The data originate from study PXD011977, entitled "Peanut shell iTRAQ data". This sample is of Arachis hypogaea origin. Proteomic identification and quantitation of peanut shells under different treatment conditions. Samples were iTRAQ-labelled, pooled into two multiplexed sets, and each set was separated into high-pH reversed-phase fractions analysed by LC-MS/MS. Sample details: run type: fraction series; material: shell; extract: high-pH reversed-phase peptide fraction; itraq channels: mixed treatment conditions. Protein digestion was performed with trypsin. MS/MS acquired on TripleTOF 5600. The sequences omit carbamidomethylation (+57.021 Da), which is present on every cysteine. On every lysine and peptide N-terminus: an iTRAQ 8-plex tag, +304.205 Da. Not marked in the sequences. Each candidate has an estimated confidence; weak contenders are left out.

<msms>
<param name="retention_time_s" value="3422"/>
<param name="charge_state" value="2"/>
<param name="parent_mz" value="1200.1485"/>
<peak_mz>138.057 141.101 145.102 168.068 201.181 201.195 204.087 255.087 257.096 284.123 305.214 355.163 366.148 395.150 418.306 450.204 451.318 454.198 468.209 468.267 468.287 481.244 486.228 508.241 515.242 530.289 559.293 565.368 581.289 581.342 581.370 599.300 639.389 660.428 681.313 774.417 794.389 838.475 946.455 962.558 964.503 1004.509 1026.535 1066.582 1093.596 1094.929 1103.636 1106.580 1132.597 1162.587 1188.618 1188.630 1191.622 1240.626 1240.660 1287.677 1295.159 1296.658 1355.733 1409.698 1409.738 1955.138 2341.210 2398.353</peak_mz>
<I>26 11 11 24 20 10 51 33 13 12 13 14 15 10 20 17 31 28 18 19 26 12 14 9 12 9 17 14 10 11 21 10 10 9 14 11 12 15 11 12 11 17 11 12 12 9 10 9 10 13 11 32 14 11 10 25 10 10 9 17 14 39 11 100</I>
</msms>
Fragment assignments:
mz,ion
305.214,tag ion
451.318,y1
468.267,b1
581.370,b2
639.389,y3
838.475,b5
1066.582,b7
1103.636,y7
1191.622,parent-17^2
1296.658,b9
Leading candidate: YIAGELDMVYTSLGMK, probability 90%
Precursor error: +3.6 ppm
Share of listed intensity explained: 14%
Backbone bonds with an ion: 7 of 15
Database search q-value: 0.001
Observed mass: 2398.282 Da
Residues the ladder does not order: A3-E5, L6-D7, M8-V9, Y10-L13, G14-M15